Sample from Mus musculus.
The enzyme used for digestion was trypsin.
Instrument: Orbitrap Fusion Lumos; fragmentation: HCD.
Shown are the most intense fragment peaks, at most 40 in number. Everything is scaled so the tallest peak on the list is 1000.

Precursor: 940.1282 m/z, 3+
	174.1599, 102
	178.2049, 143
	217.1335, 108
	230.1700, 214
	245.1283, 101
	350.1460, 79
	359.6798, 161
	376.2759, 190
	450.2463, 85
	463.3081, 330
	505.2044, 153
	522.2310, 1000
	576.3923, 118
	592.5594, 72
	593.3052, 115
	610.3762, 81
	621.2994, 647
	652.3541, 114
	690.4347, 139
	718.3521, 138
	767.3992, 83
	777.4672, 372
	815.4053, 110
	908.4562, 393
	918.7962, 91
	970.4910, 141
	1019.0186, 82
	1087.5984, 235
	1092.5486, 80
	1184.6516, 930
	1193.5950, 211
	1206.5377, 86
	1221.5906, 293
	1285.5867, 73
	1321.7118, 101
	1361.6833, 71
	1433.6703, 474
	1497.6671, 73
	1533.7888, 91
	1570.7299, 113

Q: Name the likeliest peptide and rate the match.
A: RSYDVPPPPM[Oxidation]EPDHPFYSNISK[TMT6plex]
How sure: fairly confident

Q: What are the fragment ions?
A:
y1	376.28
y2	463.31
y3	576.39
y4	690.43
y5	777.47
y7	1087.60
y8	1184.65
y9	1321.71
y11	1533.79
y11++	767.40
b4	522.23
b5	621.30
b6	718.35
b6++	359.68
b7	815.41
b11	1285.59
b13	1497.67
y9-H2O++	652.35
b4-NH3	505.20
b10-CH4SO	1092.55
b11-CH4SO	1221.59
b13-CH4SO	1433.67
b14-CH4SO	1570.73
a5	593.31
precursor-CH4SO+++	918.80
int PF-CO	217.13
int PF	245.13
int PDH	350.15
cleaved tag	230.17

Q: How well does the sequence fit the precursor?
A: Against the calculated m/z of 940.1284, the error is -0.3 ppm.

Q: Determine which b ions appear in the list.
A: b4, b5, b6, b7, b11 and b13.

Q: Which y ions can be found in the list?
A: y1, y2, y3, y4, y5, y7, y8, y9 and y11.

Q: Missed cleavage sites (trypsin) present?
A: 1 missed: after R1.